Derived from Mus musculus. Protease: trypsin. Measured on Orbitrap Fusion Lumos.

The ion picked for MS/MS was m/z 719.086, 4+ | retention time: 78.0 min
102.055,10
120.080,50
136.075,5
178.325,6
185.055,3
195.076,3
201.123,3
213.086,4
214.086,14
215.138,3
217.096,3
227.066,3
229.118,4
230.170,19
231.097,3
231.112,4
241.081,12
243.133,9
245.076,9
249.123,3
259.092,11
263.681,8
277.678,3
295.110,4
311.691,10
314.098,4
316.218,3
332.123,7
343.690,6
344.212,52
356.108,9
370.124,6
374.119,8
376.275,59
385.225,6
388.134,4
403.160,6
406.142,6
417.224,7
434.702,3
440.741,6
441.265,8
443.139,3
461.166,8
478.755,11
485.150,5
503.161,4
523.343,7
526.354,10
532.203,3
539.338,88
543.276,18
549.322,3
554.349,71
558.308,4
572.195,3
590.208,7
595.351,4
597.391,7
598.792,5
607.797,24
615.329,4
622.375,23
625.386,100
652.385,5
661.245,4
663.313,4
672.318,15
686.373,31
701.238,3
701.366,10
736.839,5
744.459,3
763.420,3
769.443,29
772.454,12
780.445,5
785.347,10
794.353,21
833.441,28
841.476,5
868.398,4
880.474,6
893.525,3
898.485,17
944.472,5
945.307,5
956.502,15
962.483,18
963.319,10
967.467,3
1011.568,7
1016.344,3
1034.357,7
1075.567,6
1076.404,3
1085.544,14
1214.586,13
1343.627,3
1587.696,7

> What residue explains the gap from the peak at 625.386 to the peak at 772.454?
With a residue mass of 147.068, phenylalanine (F) matches the gap of 147.068.

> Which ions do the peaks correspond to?
102.055: imm. E; 120.080: imm. F; 136.075: imm. Y; 201.123: internal DL-CO; 215.138: internal LE-CO; 227.066: internal DE-H2O; 229.118: internal DL; 230.170: tag ion; 231.097: internal EE-CO; 241.081: internal EE-H2O; 243.133: internal LE; 245.076: internal DE; 259.092: internal EE; 295.110: internal FM(+15.99); 311.691: y3-CH4SO++; 316.218: a1; 343.690: y3++; 344.212: b1; 356.108: internal DEE-H2O; 370.124: internal EEE-H2O; 374.119: internal DEE; 376.275: y1; 385.225: y4-CH4SO++; 388.134: internal EEE; 417.224: y4++; 441.265: b2; 503.161: internal DEEE; 526.354: a3; 539.338: y2; 554.349: b3; 597.391: a4; 622.375: y3-CH4SO; 625.386: b4; 686.373: y3; 744.459: a5; 769.443: y4-CH4SO; 772.454: b5; 833.441: y4; 841.476: b6-H3PO4; 898.485: y5-CH4SO; 944.472: y5-H2O; 956.502: b7-H3PO4; 962.483: y5; 1011.568: y6-CH4SO; 1075.567: y6; 1085.544: b8-H3PO4; 1214.586: b9-H3PO4; 1343.627: b10-H3PO4; 1587.696: b12-H3PO4

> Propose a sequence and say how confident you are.
- (+229.16)-NPLAFS(+79.97)DEEEEDLLEFM(+15.99)YK(+229.16)	near certain, 99%

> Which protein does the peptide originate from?
Receptor expression-enhancing protein (Reep1, A0A1D5RLF1), residues 231 to 249.

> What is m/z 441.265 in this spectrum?
The peak at m/z 441.265 is the ion b2, which here means the first 2 residues (NP), charge 1+.